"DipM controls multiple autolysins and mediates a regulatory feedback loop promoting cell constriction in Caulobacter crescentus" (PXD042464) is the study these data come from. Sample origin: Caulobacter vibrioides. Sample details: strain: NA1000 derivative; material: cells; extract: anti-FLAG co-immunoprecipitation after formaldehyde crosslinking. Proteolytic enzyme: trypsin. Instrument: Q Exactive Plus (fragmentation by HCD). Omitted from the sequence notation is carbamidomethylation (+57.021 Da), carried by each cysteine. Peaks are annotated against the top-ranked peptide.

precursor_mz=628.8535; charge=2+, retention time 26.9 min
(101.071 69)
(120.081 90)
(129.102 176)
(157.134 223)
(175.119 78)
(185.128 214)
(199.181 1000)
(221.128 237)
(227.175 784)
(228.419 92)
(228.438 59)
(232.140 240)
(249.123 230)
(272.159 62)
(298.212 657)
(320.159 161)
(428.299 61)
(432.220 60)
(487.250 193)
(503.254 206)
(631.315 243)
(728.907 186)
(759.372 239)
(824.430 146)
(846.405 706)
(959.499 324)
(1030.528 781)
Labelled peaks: y1 at 175.12 | y2 at 232.14 | y4 at 432.22 | y5 at 503.25 | y6 at 631.32 | y7 at 759.37 | y8 at 846.41 | y9 at 959.50 | y10 at 1030.53 | b2 at 227.18 | b3 at 298.21 | a2 at 199.18 | int IA-CO at 157.13 | int IA at 185.13 | int ALS at 272.16 | Imm-Q at 101.07
Leading candidate: LIALSQQAAEGR [high]
Modified residues: none | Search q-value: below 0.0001 | Source protein: Metallophosphatase family protein (CCNA_00167, A0A0H3C3X6) | Position in protein: 85-96 | Taxon: Caulobacter vibrioides | Order not shown by the fragments: A9-E10